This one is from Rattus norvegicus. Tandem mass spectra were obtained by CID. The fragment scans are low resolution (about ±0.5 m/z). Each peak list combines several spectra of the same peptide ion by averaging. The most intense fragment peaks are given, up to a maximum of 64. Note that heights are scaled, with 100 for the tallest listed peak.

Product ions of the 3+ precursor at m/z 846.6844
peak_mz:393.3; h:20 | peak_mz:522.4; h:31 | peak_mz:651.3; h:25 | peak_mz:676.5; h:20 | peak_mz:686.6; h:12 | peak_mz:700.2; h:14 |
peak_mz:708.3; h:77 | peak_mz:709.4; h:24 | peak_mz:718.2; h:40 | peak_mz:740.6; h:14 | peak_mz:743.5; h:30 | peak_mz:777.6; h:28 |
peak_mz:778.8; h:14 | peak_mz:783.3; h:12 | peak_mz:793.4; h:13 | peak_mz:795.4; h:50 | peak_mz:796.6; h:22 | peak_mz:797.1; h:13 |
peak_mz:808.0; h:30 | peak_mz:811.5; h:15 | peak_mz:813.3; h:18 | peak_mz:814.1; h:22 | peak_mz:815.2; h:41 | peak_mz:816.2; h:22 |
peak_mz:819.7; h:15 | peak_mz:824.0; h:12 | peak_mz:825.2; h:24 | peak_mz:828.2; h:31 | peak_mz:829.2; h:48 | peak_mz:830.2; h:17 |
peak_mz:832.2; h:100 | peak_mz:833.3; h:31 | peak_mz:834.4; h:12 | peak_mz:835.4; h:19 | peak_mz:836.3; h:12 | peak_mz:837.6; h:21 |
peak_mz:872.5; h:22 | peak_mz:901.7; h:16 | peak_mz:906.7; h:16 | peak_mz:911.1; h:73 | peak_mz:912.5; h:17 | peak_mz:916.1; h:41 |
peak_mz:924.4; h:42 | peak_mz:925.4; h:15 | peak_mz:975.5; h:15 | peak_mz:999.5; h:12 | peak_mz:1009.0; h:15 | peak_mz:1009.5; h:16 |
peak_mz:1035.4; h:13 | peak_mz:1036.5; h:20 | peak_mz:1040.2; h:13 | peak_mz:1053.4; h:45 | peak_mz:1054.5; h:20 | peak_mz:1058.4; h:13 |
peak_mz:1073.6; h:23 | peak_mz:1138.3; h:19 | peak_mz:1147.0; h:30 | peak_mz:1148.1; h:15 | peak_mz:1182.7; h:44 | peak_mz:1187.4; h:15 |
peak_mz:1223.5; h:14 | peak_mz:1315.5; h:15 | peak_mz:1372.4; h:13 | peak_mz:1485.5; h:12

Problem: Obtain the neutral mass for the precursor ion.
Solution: Multiplying (m/z − 1.00728) by 3 gives a neutral mass of 2537.031 Da.

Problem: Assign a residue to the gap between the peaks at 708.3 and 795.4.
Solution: The distance between the peaks is 87.1, which fits the residue mass of serine (S), 87.0.

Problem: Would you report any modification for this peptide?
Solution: No.

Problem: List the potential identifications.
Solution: ESENEENPEEQGLEESGEEFAR [high, 99%]

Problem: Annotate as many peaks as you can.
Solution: 832.2 = b7; 708.3 = y6; 911.1 = y16++; 795.4 = y7; 1053.4 = y9; 1182.7 = b21++; 924.4 = y8; 916.1 = b16++; 718.2 = b6; 833.3 = b7 M+1; 522.4 = y4; 743.5 = b13++; 1147.0 = b20++; 808.0 = b14++; 651.3 = y5; 709.4 = y6 M+1; 1073.6 = b19++; 796.6 = y7 M+1; 872.5 = b15++; 393.3 = y3; 676.5 = y12++; 1054.5 = y9 M+1; 925.4 = y8 M+1; 1009.0 = b18++; 1315.5 = b11; 1187.4 = b10; 975.5 = y17++; 700.2 = b6-H2O; 1223.5 = y11; 1040.2 = y18++; 1058.4 = b9; 1035.4 = y9-H2O; 1372.4 = b12; 686.6 = b12++; 1485.5 = b13

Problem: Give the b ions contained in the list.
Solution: b6, b7, b9, b10, b11, b12, b13, b14, b15, b16, b18, b19, b20 and b21.

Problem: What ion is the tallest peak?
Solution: The ion b7 accounts for m/z 832.2: the first 7 residues (ESENEEN), charge 1+.

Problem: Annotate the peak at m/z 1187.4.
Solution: The peak at m/z 1187.4 is the ion b10, which here means the first 10 residues (ESENEENPEE), charge 1+.